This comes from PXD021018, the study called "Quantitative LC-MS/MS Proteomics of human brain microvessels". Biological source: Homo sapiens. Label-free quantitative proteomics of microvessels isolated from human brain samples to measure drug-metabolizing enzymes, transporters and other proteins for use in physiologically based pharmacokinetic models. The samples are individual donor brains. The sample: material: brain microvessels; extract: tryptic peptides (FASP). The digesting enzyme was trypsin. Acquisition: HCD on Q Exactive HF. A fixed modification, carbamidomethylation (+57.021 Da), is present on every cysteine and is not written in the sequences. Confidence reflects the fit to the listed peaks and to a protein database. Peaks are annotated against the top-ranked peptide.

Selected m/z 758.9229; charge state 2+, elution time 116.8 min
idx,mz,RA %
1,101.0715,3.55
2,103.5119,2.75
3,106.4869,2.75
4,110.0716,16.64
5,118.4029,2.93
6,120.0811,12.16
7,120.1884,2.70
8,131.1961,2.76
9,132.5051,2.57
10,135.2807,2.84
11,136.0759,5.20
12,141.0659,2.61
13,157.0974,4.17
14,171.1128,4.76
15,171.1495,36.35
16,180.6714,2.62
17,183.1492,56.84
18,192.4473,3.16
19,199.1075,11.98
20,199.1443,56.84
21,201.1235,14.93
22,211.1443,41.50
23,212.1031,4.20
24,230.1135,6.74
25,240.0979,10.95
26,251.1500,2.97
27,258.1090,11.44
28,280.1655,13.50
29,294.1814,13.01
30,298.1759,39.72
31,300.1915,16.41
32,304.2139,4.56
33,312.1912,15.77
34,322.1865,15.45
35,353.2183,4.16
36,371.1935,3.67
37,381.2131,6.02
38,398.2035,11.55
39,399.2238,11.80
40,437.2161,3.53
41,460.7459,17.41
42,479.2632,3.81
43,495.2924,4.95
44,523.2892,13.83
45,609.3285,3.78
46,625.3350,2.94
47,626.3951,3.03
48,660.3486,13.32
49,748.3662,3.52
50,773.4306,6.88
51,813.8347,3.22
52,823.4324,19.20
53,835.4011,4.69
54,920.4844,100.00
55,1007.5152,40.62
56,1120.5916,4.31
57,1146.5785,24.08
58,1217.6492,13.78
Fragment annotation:
m/z 110.0716: imm. H
m/z 171.1128: int. TP-CO
m/z 171.1495: a2
m/z 183.1492: int. PL-CO
m/z 199.1075: int. TP
m/z 199.1443: b2
m/z 201.1235: int. VT
m/z 211.1443: int. PL
m/z 251.1500: int. LH
m/z 280.1655: int. VTP-H2O
m/z 294.1814: int. TPL-H2O
m/z 298.1759: int. VTP
m/z 300.1915: b3
m/z 312.1912: int. TPL
m/z 398.2035: y3
m/z 399.2238: int. TPLS
m/z 460.7459: y8²⁺
m/z 523.2892: int. PPTNL
m/z 609.3285: y11²⁺
m/z 625.3350: y5
m/z 660.3486: int. PPTNLH
m/z 823.4324: y7
m/z 920.4844: y8
m/z 1007.5152: y9
m/z 1120.5916: y10
m/z 1217.6492: y11
Assignment: VVTPLSPPTNLHLE, secure
Monoisotopic mass: 1515.8297 Da
Mass error: +1.0 ppm
Intensity explained: 77%
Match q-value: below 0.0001
From protein: Fibronectin (FN1, P02751)
Species: Homo sapiens
Order taken from the database: P8-T9, N10-L11, H12-E14